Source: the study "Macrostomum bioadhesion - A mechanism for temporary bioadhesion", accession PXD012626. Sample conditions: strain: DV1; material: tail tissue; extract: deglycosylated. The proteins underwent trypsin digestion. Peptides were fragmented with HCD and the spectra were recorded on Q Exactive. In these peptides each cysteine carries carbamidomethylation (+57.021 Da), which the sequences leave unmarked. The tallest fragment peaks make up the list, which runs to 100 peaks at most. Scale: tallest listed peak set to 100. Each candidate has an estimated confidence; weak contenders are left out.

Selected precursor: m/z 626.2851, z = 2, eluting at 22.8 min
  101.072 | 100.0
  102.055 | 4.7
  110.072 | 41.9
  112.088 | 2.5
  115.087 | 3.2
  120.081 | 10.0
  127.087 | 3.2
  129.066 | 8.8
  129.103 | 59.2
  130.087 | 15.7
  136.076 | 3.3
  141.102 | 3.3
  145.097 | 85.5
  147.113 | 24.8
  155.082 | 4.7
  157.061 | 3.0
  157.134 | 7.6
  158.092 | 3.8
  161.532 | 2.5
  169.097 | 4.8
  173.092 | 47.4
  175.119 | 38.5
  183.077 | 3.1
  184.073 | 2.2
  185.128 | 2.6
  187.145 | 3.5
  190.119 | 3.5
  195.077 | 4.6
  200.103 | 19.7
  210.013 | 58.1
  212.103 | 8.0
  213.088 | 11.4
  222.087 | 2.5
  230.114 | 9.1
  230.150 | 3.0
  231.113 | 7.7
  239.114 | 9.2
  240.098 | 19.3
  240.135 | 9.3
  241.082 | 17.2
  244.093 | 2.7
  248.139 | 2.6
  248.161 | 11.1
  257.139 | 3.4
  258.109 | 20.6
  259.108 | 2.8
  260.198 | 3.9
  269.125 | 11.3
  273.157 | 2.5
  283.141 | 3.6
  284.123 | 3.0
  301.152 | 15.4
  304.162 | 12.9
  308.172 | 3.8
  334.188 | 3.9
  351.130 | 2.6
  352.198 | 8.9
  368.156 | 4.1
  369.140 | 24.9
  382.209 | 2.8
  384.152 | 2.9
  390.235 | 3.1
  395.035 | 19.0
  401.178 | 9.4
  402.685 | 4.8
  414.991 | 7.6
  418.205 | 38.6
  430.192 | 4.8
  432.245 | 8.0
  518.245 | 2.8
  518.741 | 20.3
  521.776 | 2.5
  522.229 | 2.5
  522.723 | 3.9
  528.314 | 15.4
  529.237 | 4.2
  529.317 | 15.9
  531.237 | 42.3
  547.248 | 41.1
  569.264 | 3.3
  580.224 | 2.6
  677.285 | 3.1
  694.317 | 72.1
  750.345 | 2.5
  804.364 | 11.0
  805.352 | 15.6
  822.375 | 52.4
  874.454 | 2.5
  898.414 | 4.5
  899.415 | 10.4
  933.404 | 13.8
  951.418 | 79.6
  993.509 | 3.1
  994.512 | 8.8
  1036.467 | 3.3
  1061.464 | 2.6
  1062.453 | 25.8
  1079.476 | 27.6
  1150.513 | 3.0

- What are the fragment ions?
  {"y1": 175.119, "y2": 304.162, "y3": 418.205, "y4": 547.248, "y5": 694.317, "y6": 822.375, "y7": 951.418, "y8": 1079.476, "y9": 1150.513, "b2": 173.092, "b3": 301.152, "b4": 430.192, "y1-NH3": 158.092, "y3-NH3": 401.178, "y4-H2O": 529.237, "y5-NH3": 677.285, "y6-H2O": 804.364, "y6-NH3": 805.352, "y6-H2O^2": 402.685, "y7-H2O": 933.404, "y8-H2O": 1061.464, "y8-NH3": 1062.453, "y8-H2O^2": 531.237, "b2-H2O": 155.082, "b3-H2O": 283.141, "b3-NH3": 284.123, "a2": 145.097, "a3": 273.157, "internal AQ": 200.103, "internal QE-CO": 230.114, "internal QE-H2O": 240.098, "internal EN": 244.093, "internal QE": 258.109, "immonium Q": 101.072, "immonium E": 102.055, "immonium R-NH3": 112.088, "immonium F": 120.081}

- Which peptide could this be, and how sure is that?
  {"TAQEQFENER": 0.99}

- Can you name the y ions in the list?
  y1, y2, y3, y4, y5, y6, y7, y8 and y9.

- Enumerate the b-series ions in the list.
  b2, b3 and b4.

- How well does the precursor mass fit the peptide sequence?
  A theoretical m/z of 626.2836 puts the error at +2.3 ppm.

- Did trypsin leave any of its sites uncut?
  None present.